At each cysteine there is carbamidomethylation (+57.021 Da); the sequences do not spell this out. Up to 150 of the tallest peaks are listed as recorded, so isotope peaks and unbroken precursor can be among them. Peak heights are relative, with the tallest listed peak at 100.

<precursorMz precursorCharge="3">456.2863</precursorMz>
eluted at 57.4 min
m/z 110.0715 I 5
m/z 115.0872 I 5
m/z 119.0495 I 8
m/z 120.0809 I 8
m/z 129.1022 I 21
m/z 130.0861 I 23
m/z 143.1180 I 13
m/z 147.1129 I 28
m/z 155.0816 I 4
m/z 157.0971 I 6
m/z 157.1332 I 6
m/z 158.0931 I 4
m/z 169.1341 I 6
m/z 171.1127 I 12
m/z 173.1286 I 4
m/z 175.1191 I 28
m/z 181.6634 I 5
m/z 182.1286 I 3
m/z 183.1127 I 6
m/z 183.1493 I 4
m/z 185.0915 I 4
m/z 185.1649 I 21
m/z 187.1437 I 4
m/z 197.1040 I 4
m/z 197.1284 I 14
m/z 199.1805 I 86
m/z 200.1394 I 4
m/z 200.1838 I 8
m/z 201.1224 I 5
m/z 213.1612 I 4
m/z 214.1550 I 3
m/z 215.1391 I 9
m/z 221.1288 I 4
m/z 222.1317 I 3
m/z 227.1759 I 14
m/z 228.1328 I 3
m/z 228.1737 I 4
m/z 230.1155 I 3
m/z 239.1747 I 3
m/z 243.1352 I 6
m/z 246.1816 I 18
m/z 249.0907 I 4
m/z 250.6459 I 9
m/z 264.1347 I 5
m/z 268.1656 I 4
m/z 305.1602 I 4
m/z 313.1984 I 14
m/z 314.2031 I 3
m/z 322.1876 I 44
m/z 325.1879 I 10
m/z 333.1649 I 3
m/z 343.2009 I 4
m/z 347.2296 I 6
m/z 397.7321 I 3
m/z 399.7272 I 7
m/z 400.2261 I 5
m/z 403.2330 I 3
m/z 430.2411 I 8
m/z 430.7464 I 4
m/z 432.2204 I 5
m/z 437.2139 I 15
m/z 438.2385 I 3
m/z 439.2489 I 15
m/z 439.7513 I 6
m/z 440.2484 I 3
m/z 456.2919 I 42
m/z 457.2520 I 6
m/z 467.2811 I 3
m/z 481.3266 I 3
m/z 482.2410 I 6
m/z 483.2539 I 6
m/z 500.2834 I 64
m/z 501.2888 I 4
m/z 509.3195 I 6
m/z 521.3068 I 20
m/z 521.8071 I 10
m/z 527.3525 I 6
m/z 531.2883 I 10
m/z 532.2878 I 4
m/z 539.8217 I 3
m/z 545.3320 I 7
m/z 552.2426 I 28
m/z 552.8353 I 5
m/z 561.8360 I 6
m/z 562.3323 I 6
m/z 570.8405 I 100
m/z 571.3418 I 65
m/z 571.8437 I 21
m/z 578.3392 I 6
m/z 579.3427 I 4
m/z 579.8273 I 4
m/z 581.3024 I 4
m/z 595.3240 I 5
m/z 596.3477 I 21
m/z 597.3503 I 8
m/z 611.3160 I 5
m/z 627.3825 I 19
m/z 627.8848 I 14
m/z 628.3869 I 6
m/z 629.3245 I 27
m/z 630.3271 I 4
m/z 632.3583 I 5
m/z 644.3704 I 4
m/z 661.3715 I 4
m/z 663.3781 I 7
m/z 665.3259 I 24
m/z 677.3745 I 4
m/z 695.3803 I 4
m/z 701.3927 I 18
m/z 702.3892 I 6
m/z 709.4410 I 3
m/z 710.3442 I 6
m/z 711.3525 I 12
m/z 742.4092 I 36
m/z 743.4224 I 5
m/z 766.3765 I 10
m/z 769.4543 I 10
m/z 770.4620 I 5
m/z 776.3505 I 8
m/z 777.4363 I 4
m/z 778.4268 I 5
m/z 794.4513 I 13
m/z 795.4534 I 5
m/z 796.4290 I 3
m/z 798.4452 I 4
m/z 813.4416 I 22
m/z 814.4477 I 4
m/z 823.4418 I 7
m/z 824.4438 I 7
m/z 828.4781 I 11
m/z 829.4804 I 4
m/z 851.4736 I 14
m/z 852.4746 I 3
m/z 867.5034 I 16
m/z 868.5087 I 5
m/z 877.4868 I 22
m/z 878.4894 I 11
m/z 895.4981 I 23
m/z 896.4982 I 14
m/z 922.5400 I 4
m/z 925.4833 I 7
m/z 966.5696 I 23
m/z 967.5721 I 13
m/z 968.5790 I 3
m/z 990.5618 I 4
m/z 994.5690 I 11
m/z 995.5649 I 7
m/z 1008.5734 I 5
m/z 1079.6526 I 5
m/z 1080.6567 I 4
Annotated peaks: 147.1129 [y1 +K] | 246.1816 [y2 +V] | 347.2296 [y3 +T] | 545.3320 [y5 +PT] | 632.3583 [y6 +S] | 828.4781 [y8 +PV] | 521.3068 [y10^2+ +GR] | 570.8405 [y11^2+ +V] | 627.3825 [y12^2+ +I] | 227.1759 [b2 +LI] | 129.1022 [y1-H2O] | 130.0861 [y1-NH3] | 966.5696 [y9-H2O] | 561.8360 [y11-H2O^2+] | 562.3323 [y11-NH3^2+] | 199.1805 [a2] | 313.1984 [int. VGR] | 200.1838 [a2 isotope] | 314.2031 [int. VGR isotope] | 521.8071 [y10^2+ isotope] | 571.3418 [y11^2+ isotope] | 571.8437 [y11^2+ 2nd isotope] | 627.8848 [y12^2+ isotope] | 628.3869 [y12^2+ 2nd isotope] | 829.4804 [y8 isotope] | 967.5721 [y9-H2O isotope] | 968.5790 [y9-H2O 2nd isotope]
Proposed peptides:
1) LIVGRPVSPTTVK (prob. 99%)
Molecular formula: C62H111N17O17; Precursor error: +2.0 ppm; Share of listed intensity explained: 34%; Bond coverage: 9 of 12; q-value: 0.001; Protein match: ESX-3 secretion system ATPase EccB3 (eccB3, P9WNR3); Organism: Mycobacterium tuberculosis; Measured neutral mass: 1365.837 Da
Likely interfering peptide: VAIEPLDR (2+), giving 171.1127 [b2] | 175.1191 [y1] | 403.2330 [y3] | 500.2834 [y4] | 629.3245 [y5] | 742.4092 [y6] | 813.4416 [y7]

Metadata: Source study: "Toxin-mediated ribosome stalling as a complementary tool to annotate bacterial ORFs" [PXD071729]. The sample material stems from Mycobacterium tuberculosis H37Rv. The peptides result from digestion with trypsin. Acquisition was done on Orbitrap Eclipse.